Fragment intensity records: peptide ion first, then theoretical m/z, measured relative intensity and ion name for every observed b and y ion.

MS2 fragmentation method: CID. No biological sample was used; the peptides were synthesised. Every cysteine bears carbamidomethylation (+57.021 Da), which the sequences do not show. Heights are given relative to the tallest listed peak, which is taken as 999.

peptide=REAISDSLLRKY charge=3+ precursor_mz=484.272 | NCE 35
155.592 1 y2++
182.081 75 y1+
233.642 4 y3++
235.640 9 b4++
279.156 12 b5++
286.151 19 b2+
290.184 66 y4++
310.176 29 y2+
336.669 5 b6++
346.726 89 y5++
357.188 139 b3+
380.185 42 b7++
390.242 999 y6++
436.727 5 b8++
447.756 76 y7++
466.277 144 y3+
470.272 188 b4+
491.272 12 y8++
493.269 1 b9++
547.814 4 y9++
557.304 75 b5+
571.320 126 b10++
579.361 517 y4+
583.332 20 y10++
635.367 365 b11++
647.854 19 y11++
672.331 599 b6+
692.445 109 y5+
759.363 158 b7+
779.477 64 y6+
872.447 44 b8+
894.504 28 y7+
981.536 18 y8+
985.531 5 b9+
1094.620 1 y9+

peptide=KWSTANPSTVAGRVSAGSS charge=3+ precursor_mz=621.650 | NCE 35
193.082 11 y2+
250.103 32 y3+
252.134 3 b4++
315.182 4 b2+
321.140 95 y4+
332.175 6 y7++
360.685 16 y8++
393.201 5 b7++
396.204 14 y9++
402.214 4 b3+
408.173 59 y5+
436.717 25 b8++
445.738 25 y10++
487.241 22 b9++
496.262 18 y11++
503.261 17 b4+
507.241 45 y6+
536.775 97 b10++
572.293 297 b11++
574.298 85 b5+
588.304 50 y13++
600.804 34 b12++
645.326 12 y14++
663.342 37 y7+
678.855 78 b13++
680.844 27 y15++
688.341 10 b6+
720.363 192 y8+
728.389 247 b14++
731.368 18 y16++
771.905 999 b15++
785.394 51 b7+
791.401 81 y9+
807.423 772 b16++
835.934 241 b17++
867.924 88 y18++
872.426 35 b8+
879.450 259 b18++
890.469 18 y10+
973.474 19 b9+
991.517 8 y11+
1072.542 5 b10+
1078.549 3 y12+
1143.579 3 b11+

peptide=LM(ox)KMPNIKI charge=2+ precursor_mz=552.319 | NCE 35
244.166 42 y4++
260.197 117 y2+
261.127 149 b2+
309.161 1 b5++
358.212 6 y6++
366.183 11 b6++
373.281 28 y3+
389.222 80 b3+
422.260 66 y7++
422.725 66 b7++
486.772 603 b8++
495.777 343 y8++
520.262 999 b4+
584.377 354 y5+
617.315 11 b5+
715.417 201 y6+
731.358 47 b6+
843.512 360 y7+
844.442 404 b7+
972.537 49 b8+
990.547 8 y8+